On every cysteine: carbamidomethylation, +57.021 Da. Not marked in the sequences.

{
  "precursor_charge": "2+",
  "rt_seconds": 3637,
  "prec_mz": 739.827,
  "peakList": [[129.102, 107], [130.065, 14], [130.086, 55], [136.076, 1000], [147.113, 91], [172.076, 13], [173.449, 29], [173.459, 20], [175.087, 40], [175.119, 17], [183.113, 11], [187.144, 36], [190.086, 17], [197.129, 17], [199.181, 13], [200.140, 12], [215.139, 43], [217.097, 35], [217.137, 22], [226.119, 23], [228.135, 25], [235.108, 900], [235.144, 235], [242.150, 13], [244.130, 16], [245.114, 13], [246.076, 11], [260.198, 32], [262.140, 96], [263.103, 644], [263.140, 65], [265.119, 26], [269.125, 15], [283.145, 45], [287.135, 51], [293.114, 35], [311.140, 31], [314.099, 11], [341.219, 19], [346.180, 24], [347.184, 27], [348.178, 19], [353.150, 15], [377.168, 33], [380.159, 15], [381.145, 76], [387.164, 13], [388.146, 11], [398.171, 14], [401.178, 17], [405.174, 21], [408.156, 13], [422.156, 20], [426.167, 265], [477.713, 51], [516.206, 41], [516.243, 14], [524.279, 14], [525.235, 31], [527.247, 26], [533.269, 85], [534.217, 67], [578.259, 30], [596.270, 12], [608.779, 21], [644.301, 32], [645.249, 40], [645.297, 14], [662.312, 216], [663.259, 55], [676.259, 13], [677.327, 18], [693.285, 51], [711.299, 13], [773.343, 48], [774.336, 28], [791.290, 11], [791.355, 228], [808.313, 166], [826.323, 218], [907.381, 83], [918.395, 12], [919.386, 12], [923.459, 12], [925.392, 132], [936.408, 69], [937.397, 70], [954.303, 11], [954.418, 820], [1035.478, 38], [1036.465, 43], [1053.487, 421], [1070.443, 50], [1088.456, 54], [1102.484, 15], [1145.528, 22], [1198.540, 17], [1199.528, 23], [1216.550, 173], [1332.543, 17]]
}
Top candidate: DFYVYEERDDK (0.99)
Modified residues: none
Chemical formula: C66H91N15O24
Monoisotopic mass: 1477.6361 Da
Explained intensity: 77%
Bonds covered: 9 of 10
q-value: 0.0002
Protein match: Protein translocase subunit SecA (secA, Q8RI93)
Position in protein: 721-731
Taxon: Fusobacterium nucleatum
Order not shown by the fragments: D1-F2
Annotation: 129.102 -> y(1)-H2O, 130.086 -> y(1)-NH3, 136.076 -> imm Y, 147.113 -> y(1), 235.108 -> a(2), 235.144 -> internal YV-CO, 244.130 -> y(2)-H2O, 245.114 -> y(2)-NH3, 262.140 -> y(2), 263.103 -> b(2), 263.140 -> internal YV, 265.119 -> internal YE-CO, 283.145 -> internal FY-CO, 293.114 -> internal YE, 311.140 -> internal FY, 377.168 -> y(3), 387.164 -> internal RDD, 398.171 -> a(3), 401.178 -> internal ERD, 408.156 -> b(3)-H2O, 422.156 -> internal YEE, 426.167 -> b(3), 477.713 -> y(7)²⁺, 516.206 -> internal ERDD, 516.243 -> y(4)-NH3, 525.235 -> b(4), 527.247 -> y(8)²⁺, 533.269 -> y(4), 578.259 -> internal YEER, 608.779 -> y(9)²⁺, 644.301 -> y(5)-H2O, 662.312 -> y(5), 773.343 -> y(6)-H2O, 791.355 -> y(6), 936.408 -> y(7)-H2O, 937.397 -> y(7)-NH3, 954.418 -> y(7), 1035.478 -> y(8)-H2O, 1036.465 -> y(8)-NH3, 1053.487 -> y(8), 1102.484 -> b(8), 1198.540 -> y(9)-H2O, 1199.528 -> y(9)-NH3, 1216.550 -> y(9), 1332.543 -> b(10)

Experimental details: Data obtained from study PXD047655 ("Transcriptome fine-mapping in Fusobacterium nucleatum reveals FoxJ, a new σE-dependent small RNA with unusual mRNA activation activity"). Species: Fusobacterium nucleatum subsp. nucleatum ATCC 23726. Experimental condition: strain: ATCC 23726; material: cells; genome: NZ_CP028109.1. Peptides were generated by digestion with trypsin. Measured on Orbitrap Fusion (HCD).